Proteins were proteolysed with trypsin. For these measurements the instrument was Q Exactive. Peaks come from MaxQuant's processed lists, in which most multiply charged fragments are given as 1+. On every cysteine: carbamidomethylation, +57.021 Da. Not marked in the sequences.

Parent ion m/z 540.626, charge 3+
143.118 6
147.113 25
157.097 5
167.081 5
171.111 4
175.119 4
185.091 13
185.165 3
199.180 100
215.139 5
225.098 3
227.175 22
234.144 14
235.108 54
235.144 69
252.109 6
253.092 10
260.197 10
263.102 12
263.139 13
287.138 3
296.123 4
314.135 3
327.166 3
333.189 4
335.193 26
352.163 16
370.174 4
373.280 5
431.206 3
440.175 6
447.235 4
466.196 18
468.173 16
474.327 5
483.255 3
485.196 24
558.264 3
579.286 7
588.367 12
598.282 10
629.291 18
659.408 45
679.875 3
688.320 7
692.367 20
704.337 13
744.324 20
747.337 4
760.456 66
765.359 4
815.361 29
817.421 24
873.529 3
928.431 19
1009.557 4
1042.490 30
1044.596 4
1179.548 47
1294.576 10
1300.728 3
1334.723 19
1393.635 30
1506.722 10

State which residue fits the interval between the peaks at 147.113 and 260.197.
It works out to 113.084, which fits leucine or isoleucine (L/I) (residue mass 113.084).

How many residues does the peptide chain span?
Residues: 15.

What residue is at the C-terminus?
That is lysine (K).

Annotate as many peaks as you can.
y1+ +K (147.11); y2+ +L (260.20); y3+ +L (373.28); y4+ +T (474.33); y5+ +N (588.37); y6+ +A (659.41); y7+ +T (760.46); y10+ +GNI (1044.60); b2+ +VY (263.14); b7+ (747.34); a2+ (235.14); internal PSE-H2O (296.12); internal PSE (314.14); internal PSEGN (485.20); internal PSEGNI (598.28)

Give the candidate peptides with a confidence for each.
VYPSEGNITANTLLK
Assignment confidence: 0.99
Competing matches: n/a

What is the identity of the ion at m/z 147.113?
At m/z 147.113: y1+, corresponding to the last residue (K), charge 1+.

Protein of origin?
Probable splicing factor, arginine/serine-rich 7 (rsp-7, O01159), residues 41 to 55.